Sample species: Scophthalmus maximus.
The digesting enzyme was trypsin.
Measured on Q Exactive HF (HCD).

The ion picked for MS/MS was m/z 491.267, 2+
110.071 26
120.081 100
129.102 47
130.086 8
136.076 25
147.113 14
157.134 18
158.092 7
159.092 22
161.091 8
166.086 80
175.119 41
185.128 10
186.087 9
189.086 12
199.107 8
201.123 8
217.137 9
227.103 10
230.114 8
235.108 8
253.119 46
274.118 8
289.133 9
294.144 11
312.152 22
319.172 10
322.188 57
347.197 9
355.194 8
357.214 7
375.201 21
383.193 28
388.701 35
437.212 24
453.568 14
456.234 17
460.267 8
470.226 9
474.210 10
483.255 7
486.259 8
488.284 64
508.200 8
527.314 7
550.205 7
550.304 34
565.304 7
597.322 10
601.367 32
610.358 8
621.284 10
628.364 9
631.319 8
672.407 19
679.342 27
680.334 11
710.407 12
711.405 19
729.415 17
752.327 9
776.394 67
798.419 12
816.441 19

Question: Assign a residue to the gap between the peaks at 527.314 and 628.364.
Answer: A gap of 101.050 fits threonine (T), residue mass 101.048.

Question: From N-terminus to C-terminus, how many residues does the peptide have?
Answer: The peptide is 9 residues long.

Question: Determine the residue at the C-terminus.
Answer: F = phenylalanine.

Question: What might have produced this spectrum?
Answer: KLDGLTTSF, 99%

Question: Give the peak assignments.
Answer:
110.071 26 none
120.081 100 immonium F
129.102 47 none
130.086 8 none
136.076 25 none
147.113 14 none
157.134 18 none
158.092 7 none
159.092 22 none
161.091 8 none
166.086 80 y1
175.119 41 none
185.128 10 none
186.087 9 none
189.086 12 none
199.107 8 b4-NH3(2+)
201.123 8 none
217.137 9 none
227.103 10 none
230.114 8 none
235.108 8 y2-H2O
253.119 46 y2
274.118 8 none
289.133 9 none
294.144 11 none
312.152 22 none
319.172 10 none
322.188 57 none
347.197 9 none
355.194 8 none
357.214 7 b3
375.201 21 none
383.193 28 none
388.701 35 none
437.212 24 none
453.568 14 none
456.234 17 none
460.267 8 none
470.226 9 none
474.210 10 none
483.255 7 none
486.259 8 none
488.284 64 none
508.200 8 none
527.314 7 b5
550.205 7 none
550.304 34 none
565.304 7 none
597.322 10 none
601.367 32 none
610.358 8 b6-H2O
621.284 10 none
628.364 9 b6
631.319 8 none
672.407 19 none
679.342 27 none
680.334 11 none
710.407 12 none
711.405 19 b7-H2O
729.415 17 b7
752.327 9 none
776.394 67 none
798.419 12 none
816.441 19 b8

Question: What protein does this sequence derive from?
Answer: Trifunctional enzyme subunit alpha, mitochondrial (hadhab, A0A8D3CEM1), residues 599 to 607 (other genes whose proteins hold it: 1).

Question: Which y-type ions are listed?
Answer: y1 and y2.

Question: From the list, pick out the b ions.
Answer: b3, b5, b6, b7 and b8.